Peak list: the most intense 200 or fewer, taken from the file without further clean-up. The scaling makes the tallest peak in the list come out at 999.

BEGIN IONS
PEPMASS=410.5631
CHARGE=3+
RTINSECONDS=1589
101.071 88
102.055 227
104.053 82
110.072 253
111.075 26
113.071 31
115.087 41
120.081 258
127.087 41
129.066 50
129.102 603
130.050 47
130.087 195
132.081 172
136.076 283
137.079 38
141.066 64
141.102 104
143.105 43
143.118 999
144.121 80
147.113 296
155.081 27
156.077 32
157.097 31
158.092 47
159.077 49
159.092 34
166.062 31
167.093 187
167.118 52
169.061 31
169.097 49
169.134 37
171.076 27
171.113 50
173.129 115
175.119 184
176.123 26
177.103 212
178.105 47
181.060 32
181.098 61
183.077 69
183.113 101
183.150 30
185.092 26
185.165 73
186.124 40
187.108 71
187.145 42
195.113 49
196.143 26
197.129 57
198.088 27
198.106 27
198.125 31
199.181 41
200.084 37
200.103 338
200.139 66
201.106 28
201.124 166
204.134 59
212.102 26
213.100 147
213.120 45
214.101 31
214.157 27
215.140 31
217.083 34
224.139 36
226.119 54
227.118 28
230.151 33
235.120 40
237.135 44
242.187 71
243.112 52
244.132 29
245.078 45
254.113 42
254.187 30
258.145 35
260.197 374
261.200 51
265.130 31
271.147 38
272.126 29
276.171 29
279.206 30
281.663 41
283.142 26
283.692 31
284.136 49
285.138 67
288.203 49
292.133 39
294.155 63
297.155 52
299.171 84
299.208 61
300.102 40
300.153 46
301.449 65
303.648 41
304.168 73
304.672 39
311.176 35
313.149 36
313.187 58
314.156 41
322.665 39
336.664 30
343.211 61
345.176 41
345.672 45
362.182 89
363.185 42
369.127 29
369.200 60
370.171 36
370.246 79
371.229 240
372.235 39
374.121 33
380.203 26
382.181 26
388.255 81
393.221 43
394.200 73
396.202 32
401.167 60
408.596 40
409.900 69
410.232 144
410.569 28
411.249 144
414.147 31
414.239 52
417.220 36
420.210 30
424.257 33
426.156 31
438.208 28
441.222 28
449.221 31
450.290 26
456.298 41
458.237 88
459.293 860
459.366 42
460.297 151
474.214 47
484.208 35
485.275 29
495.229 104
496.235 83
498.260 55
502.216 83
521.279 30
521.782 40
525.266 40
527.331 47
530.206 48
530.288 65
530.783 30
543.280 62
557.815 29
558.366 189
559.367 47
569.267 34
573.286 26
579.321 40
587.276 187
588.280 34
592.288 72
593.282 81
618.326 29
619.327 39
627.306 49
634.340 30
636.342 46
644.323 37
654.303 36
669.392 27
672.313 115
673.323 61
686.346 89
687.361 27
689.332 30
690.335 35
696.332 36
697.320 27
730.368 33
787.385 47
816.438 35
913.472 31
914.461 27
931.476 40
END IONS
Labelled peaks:
147.113 y(1)
260.197 y(2)
388.255 y(3)
459.293 y(4)
230.151 y(4)^2
558.366 y(5)
931.476 y(8)
530.288 y(9)^2
171.113 b(1)
299.208 b(2)
414.239 b(3)
543.280 b(4)
336.664 b(5)^2
129.102 y(1)-H2O
130.087 y(1)-NH3
242.187 y(2)-H2O
370.246 y(3)-H2O
371.229 y(3)-NH3
669.392 y(6)-H2O
913.472 y(8)-H2O
521.279 y(9)-H2O^2
141.102 b(2)-H2O^2
525.266 b(4)-H2O
143.118 a(1)
299.171 int(VAQ)
300.153 int(EVA)
313.187 int(AQL)
374.121 int(DEE)
502.216 int(KDEE)
101.071 imm Q
102.055 imm E
144.121 a(1)+i
261.200 y(2)+i
372.235 y(3)-NH3+i
460.297 y(4)+i
559.367 y(5)+i
ID: [Carbamidomethyl]-LKDEEVAQLK
Est. probability: 85%
Runners-up: none
Formula: C53H92N14O19; Monoisotopic mass: 1228.6663 Da; Precursor mass error: +0.9 ppm; Matched intensity: 38%; Bonds covered: 9 of 9; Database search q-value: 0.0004; Species: Equus caballus; Precursor neutral mass: 1228.667 Da; Stretches of unproven order: none

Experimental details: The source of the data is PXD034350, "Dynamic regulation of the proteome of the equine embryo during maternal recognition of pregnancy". The sample was prepared from Equus caballus. The sample: material: embryo (conceptus). Proteins were proteolysed with trypsin. MS2 spectra: HCD, acquired on Q Exactive HF.